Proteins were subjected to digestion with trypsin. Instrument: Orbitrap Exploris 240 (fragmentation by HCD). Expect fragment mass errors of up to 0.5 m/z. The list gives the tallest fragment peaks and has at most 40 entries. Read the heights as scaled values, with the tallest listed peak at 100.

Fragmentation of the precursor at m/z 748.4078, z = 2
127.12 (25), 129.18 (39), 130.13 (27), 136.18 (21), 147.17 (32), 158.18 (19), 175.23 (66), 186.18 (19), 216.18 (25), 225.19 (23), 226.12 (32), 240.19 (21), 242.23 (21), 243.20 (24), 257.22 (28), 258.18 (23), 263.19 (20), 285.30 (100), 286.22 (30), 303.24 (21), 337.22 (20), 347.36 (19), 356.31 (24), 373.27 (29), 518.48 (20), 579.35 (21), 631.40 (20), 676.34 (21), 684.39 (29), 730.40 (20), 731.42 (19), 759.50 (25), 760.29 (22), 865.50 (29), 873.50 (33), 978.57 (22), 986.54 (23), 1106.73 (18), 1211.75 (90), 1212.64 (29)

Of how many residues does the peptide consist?
The peptide is 13 residues long.

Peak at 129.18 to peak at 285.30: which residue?
The residue mass of arginine (R) is 156.10, which matches the gap of 156.12.

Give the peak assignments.
y1 = 175.23 | y2 = 303.24 | y4 = 518.48 | y5 = 631.40 | y6 = 759.50 | y8 = 986.54 | y10 = 1211.75 | y11^2 = 684.39 | b2 = 129.18 | b3 = 285.30 | b8 = 865.50 | b9 = 978.57 | b10 = 1106.73 | y1-NH3 = 158.18 | y3-NH3 = 373.27 | a3 = 257.22 | y10 iso1 = 1212.64

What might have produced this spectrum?
AGRPQNLQLQSQR
Estimated probability: 0.99
Alternatives: none

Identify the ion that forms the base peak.
That peak, m/z 285.30, is b3: the first 3 residues (AGR), charge 1+.

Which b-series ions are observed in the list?
b2, b3, b8, b9 and b10.